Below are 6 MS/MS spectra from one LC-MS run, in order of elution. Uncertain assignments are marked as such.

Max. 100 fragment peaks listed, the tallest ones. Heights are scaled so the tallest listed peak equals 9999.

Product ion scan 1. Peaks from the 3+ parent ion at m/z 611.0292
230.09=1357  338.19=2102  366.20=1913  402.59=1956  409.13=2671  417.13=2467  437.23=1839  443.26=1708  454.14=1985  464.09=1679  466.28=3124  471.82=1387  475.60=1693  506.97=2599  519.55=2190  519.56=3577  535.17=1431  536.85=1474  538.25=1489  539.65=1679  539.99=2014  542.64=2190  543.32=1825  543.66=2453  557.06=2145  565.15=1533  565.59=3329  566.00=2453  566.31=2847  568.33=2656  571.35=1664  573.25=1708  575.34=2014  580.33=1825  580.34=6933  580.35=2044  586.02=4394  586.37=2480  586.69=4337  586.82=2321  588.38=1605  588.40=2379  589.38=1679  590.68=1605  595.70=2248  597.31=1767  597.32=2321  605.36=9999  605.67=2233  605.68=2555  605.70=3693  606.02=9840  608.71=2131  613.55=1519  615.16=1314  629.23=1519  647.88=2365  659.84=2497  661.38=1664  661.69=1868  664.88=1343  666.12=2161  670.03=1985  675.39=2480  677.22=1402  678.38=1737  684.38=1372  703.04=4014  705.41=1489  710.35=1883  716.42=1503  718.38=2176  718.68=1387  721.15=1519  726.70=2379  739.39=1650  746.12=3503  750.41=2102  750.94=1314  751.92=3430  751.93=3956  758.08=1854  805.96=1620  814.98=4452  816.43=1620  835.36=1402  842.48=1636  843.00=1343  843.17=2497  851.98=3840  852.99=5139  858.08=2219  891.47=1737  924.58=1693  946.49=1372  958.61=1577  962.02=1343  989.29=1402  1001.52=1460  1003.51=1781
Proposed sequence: KSLHMYLEKLKQKKG
Match confidence: firm, 99%
Theoretical neutral mass: 1830.0550 Da
Matched intensity: 17%
From protein: Enoyl-CoA delta isomerase 1, mitochondrial (Eci1, P42125)
Protein positions: 275-289
Assigned peaks: 437.23: b7^2, 443.26: y4-17, 466.28: b4, 568.33: y14^3, 571.35: y5-17, 588.38: y5, 597.32: b5, 605.36: parent-17^3, 750.41: b12^2, 751.93: y12^2, 805.96: b13-17^2, 843.00: y14-18^2, 851.98: y14^2, 958.61: y8

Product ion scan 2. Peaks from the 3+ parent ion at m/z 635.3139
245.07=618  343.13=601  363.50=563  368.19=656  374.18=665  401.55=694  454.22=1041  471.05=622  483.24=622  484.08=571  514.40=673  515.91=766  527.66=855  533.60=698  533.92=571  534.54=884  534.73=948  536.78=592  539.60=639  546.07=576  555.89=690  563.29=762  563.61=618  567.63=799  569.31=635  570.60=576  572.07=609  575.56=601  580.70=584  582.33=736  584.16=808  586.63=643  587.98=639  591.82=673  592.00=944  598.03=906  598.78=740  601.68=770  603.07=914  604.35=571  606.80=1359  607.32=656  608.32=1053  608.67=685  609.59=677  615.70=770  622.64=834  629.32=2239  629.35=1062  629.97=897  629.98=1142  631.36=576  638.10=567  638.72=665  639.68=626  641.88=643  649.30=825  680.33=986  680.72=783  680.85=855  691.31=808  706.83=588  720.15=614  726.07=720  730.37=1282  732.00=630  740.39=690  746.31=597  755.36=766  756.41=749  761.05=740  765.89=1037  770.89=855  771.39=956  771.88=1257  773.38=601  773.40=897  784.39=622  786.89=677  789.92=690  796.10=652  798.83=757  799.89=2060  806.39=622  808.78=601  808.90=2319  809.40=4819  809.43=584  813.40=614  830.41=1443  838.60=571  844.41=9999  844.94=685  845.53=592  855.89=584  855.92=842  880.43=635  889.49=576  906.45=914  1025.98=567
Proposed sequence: FPEAASSFRTHQVSAAPT
Match confidence: good, 90%
Theoretical neutral mass: 1902.9224 Da
Matched intensity: 24%
From protein: Sterol carrier protein 2 (Scp2, P32020)
Protein positions: 407-424
Assigned peaks: 629.32: parent-18^3, 680.33: b12^2, 730.37: y14^2, 765.89: y15^2, 773.38: b14^2, 799.89: b15-18^2, 808.90: b15^2, 830.41: y16^2, 844.41: b16^2

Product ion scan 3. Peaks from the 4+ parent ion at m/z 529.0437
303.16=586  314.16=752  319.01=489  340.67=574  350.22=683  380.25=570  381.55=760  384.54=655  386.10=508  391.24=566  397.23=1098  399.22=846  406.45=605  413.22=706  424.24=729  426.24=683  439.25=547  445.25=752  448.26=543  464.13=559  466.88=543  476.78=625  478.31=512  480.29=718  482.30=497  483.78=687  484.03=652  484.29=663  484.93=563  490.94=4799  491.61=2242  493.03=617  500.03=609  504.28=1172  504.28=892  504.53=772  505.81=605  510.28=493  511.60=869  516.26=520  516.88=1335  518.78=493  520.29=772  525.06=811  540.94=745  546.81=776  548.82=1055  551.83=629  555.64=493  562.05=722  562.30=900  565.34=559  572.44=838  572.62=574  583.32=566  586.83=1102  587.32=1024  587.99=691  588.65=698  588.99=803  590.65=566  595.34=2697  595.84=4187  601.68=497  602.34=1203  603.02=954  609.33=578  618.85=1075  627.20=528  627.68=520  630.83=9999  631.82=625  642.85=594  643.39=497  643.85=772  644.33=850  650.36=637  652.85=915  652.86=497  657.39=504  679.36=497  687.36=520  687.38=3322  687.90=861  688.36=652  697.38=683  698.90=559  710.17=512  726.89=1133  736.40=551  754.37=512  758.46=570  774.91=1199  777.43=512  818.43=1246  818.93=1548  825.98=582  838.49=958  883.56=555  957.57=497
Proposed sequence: VHLKSPFDPDNKRVKGIY
Match confidence: good, 90%
Theoretical neutral mass: 2112.1480 Da
Matched intensity: 19%
From protein: Sarcosine dehydrogenase, mitochondrial (Sardh, Q99LB7)
Protein positions: 902-919
Assigned peaks: 350.22: b3, 397.23: y10^3, 478.31: b4, 480.29: y4, 504.28: y17^4, 504.53: y17^4 iso1, 546.81: y9^2, 565.34: b5, 586.83: y10-17^2, 587.99: b15^3, 588.65: y15^3, 595.34: y10^2, 643.85: y11-18^2, 644.33: y11-17^2, 652.85: y11^2, 774.91: y13^2, 818.43: y14^2, 818.93: y14^2 iso1

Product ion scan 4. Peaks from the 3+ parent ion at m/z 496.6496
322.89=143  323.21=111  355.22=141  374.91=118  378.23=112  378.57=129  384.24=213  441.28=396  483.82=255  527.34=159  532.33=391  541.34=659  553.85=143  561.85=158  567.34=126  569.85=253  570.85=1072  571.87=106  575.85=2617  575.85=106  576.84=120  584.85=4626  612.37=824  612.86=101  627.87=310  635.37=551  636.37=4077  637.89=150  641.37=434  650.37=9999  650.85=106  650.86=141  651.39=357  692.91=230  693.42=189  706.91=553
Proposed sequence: MVIVAIIIISGLVF
Match confidence: tentative, 60%
Other candidates: another sequence or form - tentative, 40%
Assigned peaks: 635.37: y6

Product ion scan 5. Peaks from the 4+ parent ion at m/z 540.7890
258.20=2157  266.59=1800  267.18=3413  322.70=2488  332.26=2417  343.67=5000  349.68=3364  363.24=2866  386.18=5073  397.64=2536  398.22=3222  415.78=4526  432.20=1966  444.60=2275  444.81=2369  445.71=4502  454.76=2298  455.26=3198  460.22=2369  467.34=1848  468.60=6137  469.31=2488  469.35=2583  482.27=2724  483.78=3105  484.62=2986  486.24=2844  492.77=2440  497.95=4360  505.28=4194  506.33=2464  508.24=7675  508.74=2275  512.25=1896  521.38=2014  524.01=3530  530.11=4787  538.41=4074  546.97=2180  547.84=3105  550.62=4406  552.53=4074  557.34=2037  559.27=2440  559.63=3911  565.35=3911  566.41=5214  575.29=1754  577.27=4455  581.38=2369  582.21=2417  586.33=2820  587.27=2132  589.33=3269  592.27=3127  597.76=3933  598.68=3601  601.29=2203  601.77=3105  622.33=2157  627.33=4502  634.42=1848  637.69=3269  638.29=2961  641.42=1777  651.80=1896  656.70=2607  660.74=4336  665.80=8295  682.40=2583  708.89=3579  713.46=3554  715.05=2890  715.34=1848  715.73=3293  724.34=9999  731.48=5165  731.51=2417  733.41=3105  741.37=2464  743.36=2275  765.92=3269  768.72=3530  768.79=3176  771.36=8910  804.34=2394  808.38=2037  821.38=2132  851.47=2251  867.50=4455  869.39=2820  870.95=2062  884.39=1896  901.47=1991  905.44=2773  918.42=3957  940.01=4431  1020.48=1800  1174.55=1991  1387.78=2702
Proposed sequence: GHFGRSEFPWEVPKKLVF
Match confidence: good, 90%
Theoretical neutral mass: 2159.1316 Da
Matched intensity: 18%
From protein: S-adenosylmethionine synthase isoform type-1 (Mat1a, Q91X83)
Protein positions: 379-396
Assigned peaks: 386.18: b7^2, 415.78: y7^2, 506.33: y4, 508.24: b9^2, 592.27: b10-18^2, 601.29: b10^2, 634.42: y5, 665.80: b11^2, 715.34: b12^2, 731.48: y6, 743.36: a7, 771.36: b7, 901.47: y15-17^2, 918.42: b8

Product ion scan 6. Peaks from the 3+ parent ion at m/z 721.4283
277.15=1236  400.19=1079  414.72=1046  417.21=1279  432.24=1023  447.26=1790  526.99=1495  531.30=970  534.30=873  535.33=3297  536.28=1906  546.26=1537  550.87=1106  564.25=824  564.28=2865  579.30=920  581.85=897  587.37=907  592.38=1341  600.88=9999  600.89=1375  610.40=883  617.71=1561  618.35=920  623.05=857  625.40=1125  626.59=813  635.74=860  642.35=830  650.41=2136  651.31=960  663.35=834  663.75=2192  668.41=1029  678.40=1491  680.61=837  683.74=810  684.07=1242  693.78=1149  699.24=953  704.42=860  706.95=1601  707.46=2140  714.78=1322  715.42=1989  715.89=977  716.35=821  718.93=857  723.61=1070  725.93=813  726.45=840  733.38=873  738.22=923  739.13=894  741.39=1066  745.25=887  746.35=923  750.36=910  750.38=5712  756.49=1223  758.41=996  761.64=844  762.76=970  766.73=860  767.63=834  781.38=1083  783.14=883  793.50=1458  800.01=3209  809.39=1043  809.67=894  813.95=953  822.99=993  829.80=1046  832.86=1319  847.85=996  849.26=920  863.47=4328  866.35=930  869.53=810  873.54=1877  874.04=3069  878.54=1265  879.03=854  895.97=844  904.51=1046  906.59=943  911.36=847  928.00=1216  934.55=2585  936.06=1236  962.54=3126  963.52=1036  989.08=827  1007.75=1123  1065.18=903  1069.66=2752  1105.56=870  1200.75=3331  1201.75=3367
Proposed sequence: SSNKFSVLVPLLARGGKLYL
Match confidence: good, 90%
Theoretical neutral mass: 2161.2623 Da
Matched intensity: 45%
From protein: Peroxisomal coenzyme A diphosphatase NUDT7 (Nudt7, Q99P30)
Protein positions: 36-55
Assigned peaks: 277.15: y2-18, 400.19: b4-17, 417.21: b4, 432.24: b8^2, 447.26: FSVL internal, 536.28: a5, 546.26: b5-18, 564.28: b5, 600.88: y11^2, 625.40: y17^3, 650.41: y12^2, 651.31: b6, 706.95: y13^2, 707.46: y13^2 iso1, 715.42: parent-18^3, 750.38: b7, 756.49: y14^2, 800.01: y15^2, 863.47: b8, 873.54: y16^2, 874.04: y16^2 iso1, 934.55: b18^2, 962.54: b9, 1200.75: y11, 1201.75: y11 iso1

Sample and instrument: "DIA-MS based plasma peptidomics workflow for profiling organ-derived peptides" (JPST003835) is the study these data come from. Species sampled: Mus musculus. The sample: material: liver; extract: endogenous peptide extract. Digestion enzyme: none used. MS used: timsTOF HT.